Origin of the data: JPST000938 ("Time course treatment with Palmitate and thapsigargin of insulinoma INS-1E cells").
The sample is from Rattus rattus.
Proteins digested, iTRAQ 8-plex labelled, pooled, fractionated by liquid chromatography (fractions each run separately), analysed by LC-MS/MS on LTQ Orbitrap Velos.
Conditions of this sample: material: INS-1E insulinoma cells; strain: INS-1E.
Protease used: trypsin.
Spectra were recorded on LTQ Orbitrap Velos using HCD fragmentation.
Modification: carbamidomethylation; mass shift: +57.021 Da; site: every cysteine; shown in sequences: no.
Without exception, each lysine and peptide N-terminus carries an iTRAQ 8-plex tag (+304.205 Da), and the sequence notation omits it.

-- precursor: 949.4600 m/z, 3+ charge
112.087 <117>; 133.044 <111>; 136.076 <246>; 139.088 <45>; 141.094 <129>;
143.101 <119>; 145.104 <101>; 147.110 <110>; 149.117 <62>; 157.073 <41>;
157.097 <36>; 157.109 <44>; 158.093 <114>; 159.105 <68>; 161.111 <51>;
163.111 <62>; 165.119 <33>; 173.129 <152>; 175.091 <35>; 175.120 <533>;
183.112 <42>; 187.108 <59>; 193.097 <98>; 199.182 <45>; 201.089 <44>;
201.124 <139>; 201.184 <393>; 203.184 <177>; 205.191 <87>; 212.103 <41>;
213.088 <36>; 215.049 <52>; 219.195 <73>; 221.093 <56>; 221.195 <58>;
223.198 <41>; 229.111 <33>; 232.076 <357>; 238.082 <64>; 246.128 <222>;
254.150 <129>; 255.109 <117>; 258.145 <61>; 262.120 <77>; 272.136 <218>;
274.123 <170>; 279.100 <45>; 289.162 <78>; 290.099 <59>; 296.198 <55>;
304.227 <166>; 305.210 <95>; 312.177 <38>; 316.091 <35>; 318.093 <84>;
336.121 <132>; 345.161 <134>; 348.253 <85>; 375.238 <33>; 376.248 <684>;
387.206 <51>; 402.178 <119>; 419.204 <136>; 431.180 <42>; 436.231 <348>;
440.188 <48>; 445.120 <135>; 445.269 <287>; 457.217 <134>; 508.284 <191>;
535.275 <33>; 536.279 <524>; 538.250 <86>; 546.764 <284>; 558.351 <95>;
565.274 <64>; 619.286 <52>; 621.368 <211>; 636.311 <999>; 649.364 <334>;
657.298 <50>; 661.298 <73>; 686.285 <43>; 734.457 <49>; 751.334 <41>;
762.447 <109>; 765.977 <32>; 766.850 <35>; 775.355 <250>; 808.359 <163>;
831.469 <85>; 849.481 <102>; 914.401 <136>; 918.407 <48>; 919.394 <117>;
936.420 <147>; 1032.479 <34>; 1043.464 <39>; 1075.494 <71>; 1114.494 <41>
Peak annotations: [(175.120, "y(1) +R"), (289.162, "y(2) +N"), (436.231, "y(3) +F"), (565.274, "y(4) +E"), (636.311, "y(5) +A"), (751.334, "y(6) +D"), (808.359, "y(7) +G"), (936.420, "y(8) +Q"), (546.764, "y(9)^2+ +R"), (661.298, "y(11)^2+ +ND"), (775.355, "y(13)^2+ +VE"), (914.401, "y(15)^2+ +YD"), (376.248, "b(1) +A"), (536.279, "b(2) +C"), (649.364, "b(3) +L"), (762.447, "b(4) +I"), (849.481, "b(5) +S"), (157.109, "y(1)-H2O"), (158.093, "y(1)-NH3"), (272.136, "y(2)-NH3"), (419.204, "y(3)-NH3"), (619.286, "y(5)-NH3"), (918.407, "y(8)-H2O"), (919.394, "y(8)-NH3"), (1075.494, "y(9)-NH3"), (538.250, "y(9)-NH3^2+"), (766.850, "y(13)-NH3^2+"), (831.469, "b(5)-H2O"), (348.253, "a(1)"), (508.284, "a(2)"), (621.368, "a(3)"), (734.457, "a(4)"), (173.129, "int. IS-CO"), (183.112, "int. IS-H2O"), (193.097, "int. GY-CO"), (201.089, "int. AE"), (201.124, "int. IS"), (221.093, "int. GY"), (246.128, "int. CL-CO"), (258.145, "int. SLG"), (262.120, "int. FN"), (274.123, "int. CL"), (279.100, "int. YD"), (336.121, "int. GYD"), (387.206, "int. CLI"), (457.217, "int. DRQG"), (112.087, "Imm-R-NH3"), (133.044, "Imm-C(cam)"), (136.076, "Imm-Y"), (305.210, "tag ion")]
Sequence: ACLISLGYDVENDRQGDAEFNR (confidence 99%)
Modifications: only the fixed ones | Calculated mass: 2845.3608 Da | Intensity explained: 66% | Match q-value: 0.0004 | Stretches of unproven order: L6-G7, Y8-D9, V10-E11, N12-D13